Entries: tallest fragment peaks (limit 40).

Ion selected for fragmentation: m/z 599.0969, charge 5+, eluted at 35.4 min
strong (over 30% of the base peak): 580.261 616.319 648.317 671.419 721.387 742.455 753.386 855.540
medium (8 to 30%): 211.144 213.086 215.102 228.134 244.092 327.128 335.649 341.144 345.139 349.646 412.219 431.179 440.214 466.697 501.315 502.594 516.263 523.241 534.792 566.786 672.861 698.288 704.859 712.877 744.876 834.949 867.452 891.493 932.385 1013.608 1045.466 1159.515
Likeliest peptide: VDPDQYGHYALNLPIYTHFTAPM[Oxidation]RR
Probability: 90%
Mods: oxidation on M23; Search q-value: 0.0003; Observed mass: 2990.448 Da
Interpreted peaks:
721.387	y12-CH4SO(2+)
753.386	y12(2+)
648.317	y10(2+)
616.319	y10-CH4SO(2+)
215.102	b2
704.859	y11(2+)
698.288	internal PDQYGH
672.861	y11-CH4SO(2+)
566.786	y9(2+)
502.594	y12(3+)
516.263	y8(2+)
744.876	y12-NH3(2+)
341.144	internal PDQ

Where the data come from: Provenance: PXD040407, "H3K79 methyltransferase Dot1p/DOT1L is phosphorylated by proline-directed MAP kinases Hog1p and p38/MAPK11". The sample comes from Saccharomyces cerevisiae. Conditions of this sample: material: purified Dot1p protein (gel band). For digestion, trypsin was used. The spectra were recorded on Q Exactive HF.